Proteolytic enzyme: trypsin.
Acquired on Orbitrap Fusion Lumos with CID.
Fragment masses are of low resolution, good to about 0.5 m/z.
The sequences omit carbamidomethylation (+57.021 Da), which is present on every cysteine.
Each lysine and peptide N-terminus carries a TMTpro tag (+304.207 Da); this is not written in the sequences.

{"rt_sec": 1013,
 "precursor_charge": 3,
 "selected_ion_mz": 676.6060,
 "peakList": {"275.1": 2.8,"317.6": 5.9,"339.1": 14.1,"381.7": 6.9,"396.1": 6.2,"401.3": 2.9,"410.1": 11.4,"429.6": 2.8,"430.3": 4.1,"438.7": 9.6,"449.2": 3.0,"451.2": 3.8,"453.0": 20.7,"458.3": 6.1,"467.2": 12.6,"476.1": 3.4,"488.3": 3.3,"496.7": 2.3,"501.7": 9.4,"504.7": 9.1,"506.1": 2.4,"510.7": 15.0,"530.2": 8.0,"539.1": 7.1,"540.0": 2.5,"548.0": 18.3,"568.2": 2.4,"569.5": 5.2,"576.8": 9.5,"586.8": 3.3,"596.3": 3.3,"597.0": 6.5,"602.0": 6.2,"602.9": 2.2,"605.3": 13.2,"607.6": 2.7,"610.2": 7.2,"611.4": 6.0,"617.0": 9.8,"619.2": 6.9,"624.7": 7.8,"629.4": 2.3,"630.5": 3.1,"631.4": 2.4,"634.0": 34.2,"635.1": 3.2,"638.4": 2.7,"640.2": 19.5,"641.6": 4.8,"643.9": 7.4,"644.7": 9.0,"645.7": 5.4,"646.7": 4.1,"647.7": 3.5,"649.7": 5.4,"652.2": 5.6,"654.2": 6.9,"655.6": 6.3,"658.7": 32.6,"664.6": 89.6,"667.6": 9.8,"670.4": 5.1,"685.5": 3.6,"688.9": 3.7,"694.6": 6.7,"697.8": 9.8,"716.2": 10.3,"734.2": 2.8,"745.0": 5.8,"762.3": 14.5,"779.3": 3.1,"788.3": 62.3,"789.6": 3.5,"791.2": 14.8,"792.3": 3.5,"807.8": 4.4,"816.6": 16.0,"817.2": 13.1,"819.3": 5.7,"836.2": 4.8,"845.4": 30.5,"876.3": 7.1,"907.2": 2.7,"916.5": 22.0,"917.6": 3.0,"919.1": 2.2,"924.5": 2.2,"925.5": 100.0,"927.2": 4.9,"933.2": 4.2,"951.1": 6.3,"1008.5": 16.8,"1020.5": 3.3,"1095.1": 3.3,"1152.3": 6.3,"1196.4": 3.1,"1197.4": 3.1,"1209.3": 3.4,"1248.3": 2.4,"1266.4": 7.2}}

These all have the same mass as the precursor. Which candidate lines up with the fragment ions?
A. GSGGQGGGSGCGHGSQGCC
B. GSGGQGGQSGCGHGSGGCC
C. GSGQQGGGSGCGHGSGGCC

Option: C; peptide: GSGQQGGGSGCGHGSGGCC. Per candidate, the matched b and y ions number 10 for A, 24 for B and 33 for C.

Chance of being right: 99%
Assignments: y2 = 339.1; b6++ = 410.1; b7++ = 438.7; b2 = 449.2; y4 = 453.0; y9-H2O++ or b8++ = 467.2; y9++ = 476.1; b9-H2O++ = 501.7; y10++ = 504.7; b3 = 506.1; b9++ = 510.7; b10-H2O++ = 530.2; y11++ = 548.0; y12++ = 576.8; y6 = 597.0; y13++ = 605.3; y14++ = 634.0; y15++ = 697.8; b13++ or y7-H2O = 716.2; y7 = 734.2; b5 = 762.3; b15++ = 788.3; y8 = 791.2; y8 M+1 = 792.3; b16++ = 816.6; b6 = 819.3; b17++ = 845.4; b7 = 876.3; b18-H2O++ or b8-NH3 = 916.5; b18++ = 925.5; y9 = 951.1; b9 = 1020.5; y12 = 1152.3; y13 = 1209.3; y14 = 1266.4